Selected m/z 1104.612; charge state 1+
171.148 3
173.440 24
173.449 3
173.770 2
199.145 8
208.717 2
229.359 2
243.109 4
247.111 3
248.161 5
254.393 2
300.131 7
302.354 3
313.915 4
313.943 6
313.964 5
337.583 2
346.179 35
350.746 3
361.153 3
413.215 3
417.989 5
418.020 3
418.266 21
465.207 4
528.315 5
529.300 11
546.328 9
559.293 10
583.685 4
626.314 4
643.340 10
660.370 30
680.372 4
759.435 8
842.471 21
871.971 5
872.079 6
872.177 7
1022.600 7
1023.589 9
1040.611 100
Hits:
1. VVM[Oxidation]VNQGLTK (confidence 99%)
Monoisotopic mass: 1103.6009 Da; Explained intensity: 71%; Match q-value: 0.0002; Organism: Homo sapiens; Precursor neutral mass: 1103.605 Da
Assignments: 1040.611 (prec-CH4SO) | 346.179 (b3) | 660.370 (y6) | 842.471 (y8-CH4SO) | 418.266 (y4) | 529.300 (y5-NH3) | 559.293 (b5) | 643.340 (y6-NH3) | 546.328 (y5) | 199.145 (b2) | 759.435 (y7) | 300.131 (internal NQG) | 528.315 (y5-H2O) | 248.161 (y2) | 680.372 (b7-CH4SO) | 361.153 (internal M[Oxidation]VN) | 413.215 (internal NQGL) | 171.148 (a2)

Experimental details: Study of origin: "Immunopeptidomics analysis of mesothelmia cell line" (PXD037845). Taxon: Homo sapiens. Peptides analyzed as is, no protease digest. Analysis was carried out on Orbitrap Fusion.